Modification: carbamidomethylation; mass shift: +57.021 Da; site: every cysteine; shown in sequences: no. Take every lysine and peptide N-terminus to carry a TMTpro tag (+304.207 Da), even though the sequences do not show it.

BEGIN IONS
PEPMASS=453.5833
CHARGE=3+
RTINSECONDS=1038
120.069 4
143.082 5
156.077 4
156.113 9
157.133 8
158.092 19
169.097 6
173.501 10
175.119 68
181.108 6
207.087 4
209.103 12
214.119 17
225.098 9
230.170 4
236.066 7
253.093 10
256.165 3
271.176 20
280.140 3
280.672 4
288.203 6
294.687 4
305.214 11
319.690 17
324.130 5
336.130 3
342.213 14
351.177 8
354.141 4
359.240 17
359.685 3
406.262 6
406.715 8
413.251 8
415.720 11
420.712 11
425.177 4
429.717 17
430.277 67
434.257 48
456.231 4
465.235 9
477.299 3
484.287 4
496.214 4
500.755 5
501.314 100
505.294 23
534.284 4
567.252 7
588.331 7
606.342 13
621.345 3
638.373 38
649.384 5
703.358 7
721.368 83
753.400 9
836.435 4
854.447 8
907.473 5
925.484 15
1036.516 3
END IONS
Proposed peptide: EATDHAAALR - 99%
Chemical formula: C51[13C]7H96N16[15N]2O19
Monoisotopic mass: 1357.7275 Da
Error: +0.4 ppm
Intensity explained: 87%
Backbone bonds with an ion: 9 of 9
Protein match: Kazrin (Kazn, Q5FWS6)
Protein's organism: Rattus norvegicus
Precursor neutral mass: 1357.728 Da
Stretches of unproven order: none
Fragment ions:
501.314 y5+
721.368 b4+
175.119 y1+
430.277 y4+
434.257 b1+
638.373 y6+
505.294 b2+
271.176 y2-NH3+
158.092 y1-NH3+
359.240 y3+
214.119 internal AAA
429.717 b5++
319.690 y6++
925.484 y9+
342.213 y3-NH3+
606.342 b3+
209.103 internal HA
305.214 cleaved tag
420.712 b5-H2O++
253.093 internal DH
753.400 y7+
225.098 internal DH-CO
465.235 b6++
854.447 y8+
413.251 y4-NH3+
351.177 internal HAAA
588.331 b3-H2O+
703.358 b4-H2O+
288.203 y2+
181.108 internal HA-CO
406.262 a1+
143.082 internal AA
324.130 internal DHA
500.755 b7++
907.473 y9-H2O+
354.141 internal TDH
484.287 y5-NH3+
836.435 y8-H2O+
425.177 internal ATDH
456.231 b6-H2O++
477.299 a2+
280.140 internal HAA
621.345 y6-NH3+
336.130 internal TDH-H2O
256.165 internal AAL

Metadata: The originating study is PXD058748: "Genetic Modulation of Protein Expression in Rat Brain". Sample: Rattus norvegicus. Experimental condition: material: whole brain. Protein cleavage by trypsin. MS instrument: Orbitrap Fusion | fragmentation: HCD.